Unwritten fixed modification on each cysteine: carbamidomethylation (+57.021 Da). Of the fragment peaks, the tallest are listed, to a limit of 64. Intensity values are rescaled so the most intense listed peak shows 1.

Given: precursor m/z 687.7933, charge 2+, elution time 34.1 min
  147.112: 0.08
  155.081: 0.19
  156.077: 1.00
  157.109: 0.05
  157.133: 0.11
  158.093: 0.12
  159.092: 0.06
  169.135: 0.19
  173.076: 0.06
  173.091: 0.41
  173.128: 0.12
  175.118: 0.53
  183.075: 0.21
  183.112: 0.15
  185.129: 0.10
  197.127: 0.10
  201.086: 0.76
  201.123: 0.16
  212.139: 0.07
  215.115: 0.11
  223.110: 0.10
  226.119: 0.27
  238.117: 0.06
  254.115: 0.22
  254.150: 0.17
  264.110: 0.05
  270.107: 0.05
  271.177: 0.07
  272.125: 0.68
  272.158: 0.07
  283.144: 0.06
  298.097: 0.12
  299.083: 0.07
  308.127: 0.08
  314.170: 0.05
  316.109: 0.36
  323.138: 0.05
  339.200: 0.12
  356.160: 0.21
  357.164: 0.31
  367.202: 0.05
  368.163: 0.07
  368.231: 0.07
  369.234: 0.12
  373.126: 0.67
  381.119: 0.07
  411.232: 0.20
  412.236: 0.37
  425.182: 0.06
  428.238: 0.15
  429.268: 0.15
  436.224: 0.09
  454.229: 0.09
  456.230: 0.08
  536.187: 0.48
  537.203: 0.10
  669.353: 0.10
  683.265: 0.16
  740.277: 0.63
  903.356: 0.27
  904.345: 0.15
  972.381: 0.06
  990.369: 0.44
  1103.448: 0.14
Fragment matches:
ion	m/z
y1	156.077
int(AL-CO)	157.133
a2	173.091
int(LS-CO)	173.128
b2-H2O	183.075
int(LS-H2O)	183.112
int(AL)	185.129
b2	201.086
int(LS)	201.123
b3-H2O	254.115
int(ALS-H2O)	254.150
b3	272.125
int(ALS)	272.158
y2-H2O	298.097
y2	316.109
b4-H2O	367.202
y3	373.126
int(YGC)	381.119
int(GFYG)	425.182
b5-H2O	454.229
y4	536.187
y5	683.265
y6	740.277
y7	903.356
y8-H2O	972.381
y8	990.369
y9	1103.448
Matches:
- EAALSYGFYGCH [almost certain]
PTMs: only the fixed ones; Elemental formula: C62H83N15O19S; Monoisotopic mass: 1373.5710 Da; Intensity explained: 62%; Bonds covered: 10 of 11; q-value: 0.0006; Organism: Homo sapiens; Order not shown by the fragments: E1-A2

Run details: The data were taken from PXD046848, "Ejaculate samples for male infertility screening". The biological material was derived from Homo sapiens. Sample conditions: material: spermatozoa; clinical group: healthy normozoospermic fertile. Cleaved with trypsin. MS instrument: Q Exactive HF.